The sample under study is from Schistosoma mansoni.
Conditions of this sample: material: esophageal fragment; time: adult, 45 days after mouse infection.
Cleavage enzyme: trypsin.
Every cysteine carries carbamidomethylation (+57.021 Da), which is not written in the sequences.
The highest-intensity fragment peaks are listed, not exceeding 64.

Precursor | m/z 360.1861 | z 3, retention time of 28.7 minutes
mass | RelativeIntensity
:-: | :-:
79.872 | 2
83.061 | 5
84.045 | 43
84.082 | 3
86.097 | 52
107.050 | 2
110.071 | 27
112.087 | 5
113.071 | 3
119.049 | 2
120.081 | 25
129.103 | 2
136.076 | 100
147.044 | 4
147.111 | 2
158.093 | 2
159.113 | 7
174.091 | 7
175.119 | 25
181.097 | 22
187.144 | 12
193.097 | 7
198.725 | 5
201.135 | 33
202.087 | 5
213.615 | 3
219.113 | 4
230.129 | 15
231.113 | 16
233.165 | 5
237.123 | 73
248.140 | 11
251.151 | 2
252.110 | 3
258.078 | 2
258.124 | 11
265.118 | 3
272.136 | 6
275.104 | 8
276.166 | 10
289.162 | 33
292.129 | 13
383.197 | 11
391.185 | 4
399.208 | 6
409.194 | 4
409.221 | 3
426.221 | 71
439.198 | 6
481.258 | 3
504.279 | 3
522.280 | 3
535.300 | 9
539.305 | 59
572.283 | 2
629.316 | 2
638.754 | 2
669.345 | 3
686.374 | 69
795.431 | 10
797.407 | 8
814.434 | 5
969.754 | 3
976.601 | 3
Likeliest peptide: TYQFIHNR
Probability correct: 99%
PTMs: none
Theoretical neutral mass: 1077.5356 Da
Explained intensity: 71%
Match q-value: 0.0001
From protein: 40S ribosomal protein S7 (G4VDK2)
Protein positions: 77-84
Species: Schistosoma mansoni
Residues whose order the peaks leave open: T1-Y2
Identified fragments: immonium Q-NH3 84.05, immonium L/I 86.10, immonium H 110.07, immonium R-NH3 112.09, immonium F 120.08, immonium Y 136.08, y1-NH3 158.09, y1 175.12, y3^2 213.62, a2 237.12, int IH 251.15, int HN 252.11, b2 265.12, y2-NH3 272.14, y2 289.16, int YQ 292.13, y6-NH3^2 399.21, y3-NH3 409.19, y3 426.22, int YQF 439.20, y4-NH3 522.28, y4 539.31, y5-NH3 669.35, y5 686.37, y6-NH3 797.41, y6 814.43